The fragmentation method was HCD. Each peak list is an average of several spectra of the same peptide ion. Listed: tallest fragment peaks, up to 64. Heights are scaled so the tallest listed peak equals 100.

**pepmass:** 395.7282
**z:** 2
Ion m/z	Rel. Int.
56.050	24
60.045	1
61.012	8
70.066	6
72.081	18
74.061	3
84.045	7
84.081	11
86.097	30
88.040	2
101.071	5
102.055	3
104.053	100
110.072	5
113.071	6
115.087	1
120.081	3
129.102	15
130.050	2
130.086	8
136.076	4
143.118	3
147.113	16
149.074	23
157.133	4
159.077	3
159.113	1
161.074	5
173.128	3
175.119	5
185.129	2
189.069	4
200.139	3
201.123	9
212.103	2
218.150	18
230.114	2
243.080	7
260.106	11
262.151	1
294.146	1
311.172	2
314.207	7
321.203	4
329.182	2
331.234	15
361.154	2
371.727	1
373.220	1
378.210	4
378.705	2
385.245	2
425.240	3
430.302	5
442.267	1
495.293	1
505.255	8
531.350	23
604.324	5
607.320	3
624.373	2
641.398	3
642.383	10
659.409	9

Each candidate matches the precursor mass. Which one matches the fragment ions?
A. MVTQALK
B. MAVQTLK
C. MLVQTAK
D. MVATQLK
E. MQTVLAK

Pick E, MQTVLAK.

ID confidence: near certain, 99%
Interpreted peaks: 104.053 immonium M, 86.097 immonium L/I, 531.350 y5, 72.081 immonium V, 218.150 y2, 147.113 y1, 129.102 y1-H2O, 331.234 y3, 84.081 immonium K-NH3, 260.106 b2, 642.383 y6-NH3, 201.123 y2-NH3, 659.409 y6, 130.086 y1-NH3, 243.080 b2-NH3, 314.207 y3-NH3, 84.045 immonium Q-NH3, 101.071 immonium Q, 430.302 y4, 321.203 y6-H2O²⁺, 157.133 internal LA-CO, 641.398 y6-H2O, 74.061 immonium T, 200.139 y2-H2O, 329.182 internal QTV, 385.245 internal TVLA, 230.114 internal QT, 212.103 internal QT-H2O, 311.172 internal QTV-H2O, 361.154 b3, 185.129 internal LA, 442.267 internal QTVL